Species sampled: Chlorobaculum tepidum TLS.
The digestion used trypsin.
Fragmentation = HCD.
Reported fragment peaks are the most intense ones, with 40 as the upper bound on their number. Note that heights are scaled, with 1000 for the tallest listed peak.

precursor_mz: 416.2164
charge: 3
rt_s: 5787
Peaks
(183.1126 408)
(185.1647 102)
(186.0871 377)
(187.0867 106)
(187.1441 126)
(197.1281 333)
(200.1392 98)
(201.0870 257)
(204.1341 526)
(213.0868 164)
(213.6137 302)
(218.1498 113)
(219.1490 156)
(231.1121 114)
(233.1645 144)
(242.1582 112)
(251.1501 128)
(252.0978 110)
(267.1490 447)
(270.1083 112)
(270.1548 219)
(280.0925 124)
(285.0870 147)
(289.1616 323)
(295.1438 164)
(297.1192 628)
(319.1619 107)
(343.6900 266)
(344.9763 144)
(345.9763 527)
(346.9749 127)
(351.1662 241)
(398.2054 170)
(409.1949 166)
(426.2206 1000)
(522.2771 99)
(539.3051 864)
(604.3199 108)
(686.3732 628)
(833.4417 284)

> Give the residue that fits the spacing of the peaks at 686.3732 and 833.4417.
For a gap of 147.0685, the match is phenylalanine (F), with residue mass 147.0684.

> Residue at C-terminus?
R (arginine).

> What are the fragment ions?
186.0871 internal-GQ; 213.6137 y3++; 251.1501 internal-LH; 267.1490 internal-FF-CO; 270.1548 y4++; 289.1616 y2; 295.1438 internal-FF; 297.1192 b3-H2O; 343.6900 y5++; 409.1949 y3-NH3; 426.2206 y3; 522.2771 y4-NH3; 539.3051 y4; 686.3732 y5; 833.4417 y6

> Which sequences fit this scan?
EGQVFFLHNR, probability 99%

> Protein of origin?
Transcription-repair-coupling factor (mfd, Q8KEN4), residues 756 to 765.

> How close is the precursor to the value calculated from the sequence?
The error is +1.5 ppm relative to the theoretical m/z of 416.2158.

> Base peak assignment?
m/z 426.2206 = y3; the last 3 residues (HNR), charge 1+.